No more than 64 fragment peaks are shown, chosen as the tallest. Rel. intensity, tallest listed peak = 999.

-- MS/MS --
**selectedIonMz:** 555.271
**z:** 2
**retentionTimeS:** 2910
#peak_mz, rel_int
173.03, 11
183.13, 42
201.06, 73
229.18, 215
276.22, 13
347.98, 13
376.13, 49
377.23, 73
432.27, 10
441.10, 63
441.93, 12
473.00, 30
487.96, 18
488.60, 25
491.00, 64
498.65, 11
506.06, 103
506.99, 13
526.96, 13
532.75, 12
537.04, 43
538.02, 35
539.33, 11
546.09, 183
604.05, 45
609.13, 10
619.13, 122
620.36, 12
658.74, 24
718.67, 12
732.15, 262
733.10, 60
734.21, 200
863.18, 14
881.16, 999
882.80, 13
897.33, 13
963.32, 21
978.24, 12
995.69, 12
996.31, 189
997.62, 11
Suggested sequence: IDFDLETEK
Probability correct: 99%
Close rivals: none found
Molecular formula: C49H76N10O19
Bonds covered: 7 of 8
Order not fixed by the main ion series: T7-E8
Identified fragments: y7 = 881.16; b2 = 229.18; y6 = 734.21; y8 = 996.31; prec-H2O++ = 546.09; y5 = 619.13; y4 = 506.06; a2 = 201.06; y3 = 377.23; b4 = 491.00; y7++ = 441.10; b3 = 376.13; b5 = 604.05; b4-H2O = 473.00; b8 = 963.32; y4 iso1 = 506.99

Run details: Digestion: trypsin. Tandem mass spectra were obtained on Orbitrap Fusion Lumos by means of CID fragmentation. Fragment masses are of low resolution, good to about 0.5 m/z.